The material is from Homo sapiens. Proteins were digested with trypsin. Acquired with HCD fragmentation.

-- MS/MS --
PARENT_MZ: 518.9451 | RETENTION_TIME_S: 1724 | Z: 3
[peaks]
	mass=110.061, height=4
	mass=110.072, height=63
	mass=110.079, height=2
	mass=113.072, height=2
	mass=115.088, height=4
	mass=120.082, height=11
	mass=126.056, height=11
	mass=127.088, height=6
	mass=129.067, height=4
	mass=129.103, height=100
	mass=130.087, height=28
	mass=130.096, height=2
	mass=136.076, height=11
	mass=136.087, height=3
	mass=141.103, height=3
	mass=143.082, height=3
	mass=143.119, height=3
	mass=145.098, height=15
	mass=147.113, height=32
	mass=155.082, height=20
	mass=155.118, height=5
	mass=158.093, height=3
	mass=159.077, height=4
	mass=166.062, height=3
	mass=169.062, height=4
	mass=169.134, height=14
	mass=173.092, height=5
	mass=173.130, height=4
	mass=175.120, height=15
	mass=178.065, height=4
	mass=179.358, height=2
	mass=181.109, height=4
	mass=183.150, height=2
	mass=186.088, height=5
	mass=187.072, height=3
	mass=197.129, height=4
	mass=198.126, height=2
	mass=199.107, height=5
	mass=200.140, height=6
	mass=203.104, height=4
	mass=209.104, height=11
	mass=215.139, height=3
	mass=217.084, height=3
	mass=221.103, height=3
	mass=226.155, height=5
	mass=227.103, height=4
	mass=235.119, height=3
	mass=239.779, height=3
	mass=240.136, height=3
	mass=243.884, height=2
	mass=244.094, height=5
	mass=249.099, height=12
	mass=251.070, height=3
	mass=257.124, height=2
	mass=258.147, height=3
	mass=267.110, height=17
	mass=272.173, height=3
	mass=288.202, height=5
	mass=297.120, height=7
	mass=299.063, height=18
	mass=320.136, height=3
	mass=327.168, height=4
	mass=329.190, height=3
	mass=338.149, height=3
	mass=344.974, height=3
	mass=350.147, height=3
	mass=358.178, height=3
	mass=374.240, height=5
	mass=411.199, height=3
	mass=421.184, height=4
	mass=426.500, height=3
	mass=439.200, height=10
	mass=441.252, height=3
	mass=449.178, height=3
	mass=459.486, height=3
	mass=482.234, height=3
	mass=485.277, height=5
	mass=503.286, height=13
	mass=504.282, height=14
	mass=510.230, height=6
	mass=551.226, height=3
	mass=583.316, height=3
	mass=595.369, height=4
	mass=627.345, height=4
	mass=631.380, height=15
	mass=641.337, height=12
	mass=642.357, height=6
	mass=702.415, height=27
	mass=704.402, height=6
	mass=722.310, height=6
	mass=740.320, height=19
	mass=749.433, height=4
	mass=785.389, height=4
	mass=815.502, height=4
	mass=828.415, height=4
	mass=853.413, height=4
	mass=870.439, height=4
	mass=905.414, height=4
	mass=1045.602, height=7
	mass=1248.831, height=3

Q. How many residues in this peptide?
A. Peptide length = 14 residues.

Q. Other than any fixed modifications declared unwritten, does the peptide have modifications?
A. Nope.

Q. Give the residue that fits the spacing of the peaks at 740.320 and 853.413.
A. The observed gap, 113.093, agrees with the residue mass of leucine or isoleucine (L/I), 113.084.

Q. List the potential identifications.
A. ATEHATELAKENIK (prob. 0.99)

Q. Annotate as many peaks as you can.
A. {"110.072": "imm(H)", "129.103": "y1-H2O", "130.087": "y1-NH3", "145.098": "a2", "147.113": "y1", "155.082": "b2-H2O", "173.092": "b2", "320.136": "int EHA-H2O", "338.149": "int EHA", "374.240": "y3", "411.199": "a4", "421.184": "b4-H2O", "439.200": "b4", "482.234": "a5", "485.277": "y4-H2O", "503.286": "y4", "510.230": "b5", "627.345": "y11(2+)", "631.380": "y5", "702.415": "y6", "722.310": "b7-H2O", "740.320": "b7", "815.502": "y7", "853.413": "b8", "1045.602": "y9"}

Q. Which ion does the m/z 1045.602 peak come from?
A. At m/z 1045.602 the ion is y9, which denotes the last 9 residues (TELAKENIK), charge 1+.

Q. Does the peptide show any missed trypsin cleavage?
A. The number of missed sites is 1: after K10.

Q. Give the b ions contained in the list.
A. b2, b4, b5, b7 and b8.